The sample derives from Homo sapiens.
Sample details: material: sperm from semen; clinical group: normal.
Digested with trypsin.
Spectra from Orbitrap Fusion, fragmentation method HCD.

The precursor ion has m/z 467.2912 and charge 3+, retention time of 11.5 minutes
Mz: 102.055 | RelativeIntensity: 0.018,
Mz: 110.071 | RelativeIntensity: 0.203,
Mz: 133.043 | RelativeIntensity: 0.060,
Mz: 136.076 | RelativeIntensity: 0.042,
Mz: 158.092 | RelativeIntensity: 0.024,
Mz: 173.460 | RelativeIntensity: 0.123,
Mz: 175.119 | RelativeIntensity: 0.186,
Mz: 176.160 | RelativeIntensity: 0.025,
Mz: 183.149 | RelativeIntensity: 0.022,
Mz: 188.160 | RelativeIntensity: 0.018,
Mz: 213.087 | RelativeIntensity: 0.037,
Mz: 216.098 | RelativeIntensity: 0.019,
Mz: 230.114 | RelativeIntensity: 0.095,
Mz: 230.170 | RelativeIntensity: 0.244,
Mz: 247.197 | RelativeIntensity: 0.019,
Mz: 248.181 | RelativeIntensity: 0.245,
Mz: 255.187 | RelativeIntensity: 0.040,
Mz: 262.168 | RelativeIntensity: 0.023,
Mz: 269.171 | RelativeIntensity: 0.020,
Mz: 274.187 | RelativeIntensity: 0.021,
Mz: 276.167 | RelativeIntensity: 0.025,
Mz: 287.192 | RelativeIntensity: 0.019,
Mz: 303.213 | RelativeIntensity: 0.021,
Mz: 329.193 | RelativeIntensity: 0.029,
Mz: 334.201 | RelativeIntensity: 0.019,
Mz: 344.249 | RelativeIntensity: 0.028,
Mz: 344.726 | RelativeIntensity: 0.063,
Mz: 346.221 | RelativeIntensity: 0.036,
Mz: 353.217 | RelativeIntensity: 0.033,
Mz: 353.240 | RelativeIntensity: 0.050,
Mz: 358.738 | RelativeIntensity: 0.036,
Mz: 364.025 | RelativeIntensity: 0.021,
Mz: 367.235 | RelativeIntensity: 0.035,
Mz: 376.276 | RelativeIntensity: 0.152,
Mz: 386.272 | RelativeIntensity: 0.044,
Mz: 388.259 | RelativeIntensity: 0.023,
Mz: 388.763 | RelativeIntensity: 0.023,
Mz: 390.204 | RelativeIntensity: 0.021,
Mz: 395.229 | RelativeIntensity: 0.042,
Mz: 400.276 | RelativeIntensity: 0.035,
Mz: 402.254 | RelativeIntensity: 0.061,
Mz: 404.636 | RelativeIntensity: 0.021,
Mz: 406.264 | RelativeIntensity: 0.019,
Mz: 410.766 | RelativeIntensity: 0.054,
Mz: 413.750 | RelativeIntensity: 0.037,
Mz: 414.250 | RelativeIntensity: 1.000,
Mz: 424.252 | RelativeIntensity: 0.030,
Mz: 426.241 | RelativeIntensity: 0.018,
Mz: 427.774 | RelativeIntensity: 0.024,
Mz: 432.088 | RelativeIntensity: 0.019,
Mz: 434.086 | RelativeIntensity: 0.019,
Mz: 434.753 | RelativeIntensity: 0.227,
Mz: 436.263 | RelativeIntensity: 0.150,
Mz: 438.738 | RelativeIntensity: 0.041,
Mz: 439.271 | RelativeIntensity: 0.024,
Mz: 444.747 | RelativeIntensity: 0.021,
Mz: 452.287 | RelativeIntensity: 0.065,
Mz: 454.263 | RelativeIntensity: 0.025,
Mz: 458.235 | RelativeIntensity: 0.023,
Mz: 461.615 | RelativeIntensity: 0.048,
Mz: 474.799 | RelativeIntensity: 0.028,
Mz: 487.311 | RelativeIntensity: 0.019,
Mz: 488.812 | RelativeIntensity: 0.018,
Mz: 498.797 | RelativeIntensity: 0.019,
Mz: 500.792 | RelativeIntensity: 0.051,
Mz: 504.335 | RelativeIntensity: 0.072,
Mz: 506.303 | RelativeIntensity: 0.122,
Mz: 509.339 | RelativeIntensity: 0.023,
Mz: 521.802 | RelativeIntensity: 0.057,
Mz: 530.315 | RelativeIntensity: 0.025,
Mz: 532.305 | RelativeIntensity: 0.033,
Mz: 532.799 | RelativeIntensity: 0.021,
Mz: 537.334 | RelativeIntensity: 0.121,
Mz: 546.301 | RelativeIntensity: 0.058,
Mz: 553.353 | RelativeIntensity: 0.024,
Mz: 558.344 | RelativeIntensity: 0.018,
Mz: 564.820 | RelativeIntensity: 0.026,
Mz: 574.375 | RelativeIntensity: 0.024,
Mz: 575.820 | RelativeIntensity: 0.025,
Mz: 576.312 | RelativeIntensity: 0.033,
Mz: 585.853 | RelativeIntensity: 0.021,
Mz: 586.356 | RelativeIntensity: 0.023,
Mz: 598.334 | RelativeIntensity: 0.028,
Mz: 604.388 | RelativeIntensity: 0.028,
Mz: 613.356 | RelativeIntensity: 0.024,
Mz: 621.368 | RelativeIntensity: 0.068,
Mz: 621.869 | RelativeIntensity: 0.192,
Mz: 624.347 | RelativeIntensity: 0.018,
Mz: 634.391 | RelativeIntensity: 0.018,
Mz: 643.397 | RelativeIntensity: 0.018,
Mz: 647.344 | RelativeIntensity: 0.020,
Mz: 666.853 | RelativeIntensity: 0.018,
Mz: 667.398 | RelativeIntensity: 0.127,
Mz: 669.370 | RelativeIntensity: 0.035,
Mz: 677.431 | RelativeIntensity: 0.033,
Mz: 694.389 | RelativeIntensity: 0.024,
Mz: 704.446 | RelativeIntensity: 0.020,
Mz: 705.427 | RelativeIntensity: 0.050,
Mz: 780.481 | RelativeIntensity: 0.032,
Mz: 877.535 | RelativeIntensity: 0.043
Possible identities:
1. [TMT6plex]-RHPLYQK[TMT6plex], probability 0.99
Mods: a TMT 6/10/11-plex tag on the N-terminus and a TMT 6/10/11-plex tag on K7 | Theoretical neutral mass: 1398.8501 Da | Bonds covered: 6 of 6 | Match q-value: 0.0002 | Protein's organism: Homo sapiens | Observed mass: 1398.852 Da
Annotation:
376.276 y1
504.335 y2
667.398 y3
334.201 y3(2+)
780.481 y4
877.535 y5
439.271 y5(2+)
386.272 b1
262.168 b2(2+)
367.235 b4(2+)
487.311 y2-NH3
506.303 b2-NH3
461.615 p-NH3(3+)
110.071 immonium H
136.076 immonium Y
230.170 intact tag